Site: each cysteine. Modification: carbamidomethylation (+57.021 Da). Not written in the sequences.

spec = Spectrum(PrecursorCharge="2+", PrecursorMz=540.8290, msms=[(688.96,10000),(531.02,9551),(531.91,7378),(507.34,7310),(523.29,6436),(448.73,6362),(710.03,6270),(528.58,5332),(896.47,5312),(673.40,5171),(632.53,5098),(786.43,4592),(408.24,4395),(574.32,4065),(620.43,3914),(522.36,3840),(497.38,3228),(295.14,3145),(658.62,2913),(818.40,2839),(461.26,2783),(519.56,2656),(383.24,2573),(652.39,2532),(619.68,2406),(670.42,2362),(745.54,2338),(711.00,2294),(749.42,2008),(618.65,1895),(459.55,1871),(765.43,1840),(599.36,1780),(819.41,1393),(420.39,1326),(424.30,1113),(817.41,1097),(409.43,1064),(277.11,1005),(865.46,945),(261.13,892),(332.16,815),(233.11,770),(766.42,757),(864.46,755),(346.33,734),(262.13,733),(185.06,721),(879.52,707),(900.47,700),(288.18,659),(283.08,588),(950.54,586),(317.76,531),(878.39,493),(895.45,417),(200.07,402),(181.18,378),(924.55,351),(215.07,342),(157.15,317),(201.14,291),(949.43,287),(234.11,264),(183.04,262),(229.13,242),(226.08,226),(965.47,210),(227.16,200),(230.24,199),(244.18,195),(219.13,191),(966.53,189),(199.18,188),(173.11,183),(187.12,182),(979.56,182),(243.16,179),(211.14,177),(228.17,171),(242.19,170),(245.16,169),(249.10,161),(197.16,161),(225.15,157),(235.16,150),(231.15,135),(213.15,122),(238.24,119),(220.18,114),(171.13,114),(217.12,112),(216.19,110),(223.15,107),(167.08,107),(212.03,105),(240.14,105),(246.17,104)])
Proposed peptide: AIFEIVLNR[+6.0201]
Confidence in the match: 0.99
Chemical formula: C44[13C]6H83N13O13
Precursor error: -0.0 ppm
Intensity explained: 34%
Protein: U5 small nuclear ribonucleoprotein 200 kDa helicase (SNRNP200, O75643)
Location: 1094-1102
Species: Homo sapiens
Observed mass: 1079.643 Da
Ions assigned: 181.18 -> y1; 295.14 -> y2; 408.24 -> y3; 507.34 -> y4; 620.43 -> y5; 749.42 -> y6; 896.47 -> y7; 448.73 -> y7^2; 185.06 -> b2; 332.16 -> b3; 461.26 -> b4; 574.32 -> b5; 673.40 -> b6; 786.43 -> b7; 900.47 -> b8; 277.11 -> y2-H2O; 879.52 -> y7-NH3; 157.15 -> a2; 409.43 -> y3 13C

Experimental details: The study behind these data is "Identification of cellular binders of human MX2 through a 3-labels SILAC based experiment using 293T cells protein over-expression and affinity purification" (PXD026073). Species: Homo sapiens. The study searches for cellular proteins that bind the interferon-induced antiviral protein MX2 in human 293T cells. Tagged MX2, MX1, the MX2 R11-13A mutant, GFP or GFP fused to the MX2 amino-terminal domain, or empty vector were over-expressed in cells labelled by 3-plex SILAC, affinity purified, pooled and compared by binding protein ratios. The proteins were cleaved with trypsin. Instrument = LTQ Orbitrap Velos. Fragment masses are of low resolution, good to about 0.5 m/z.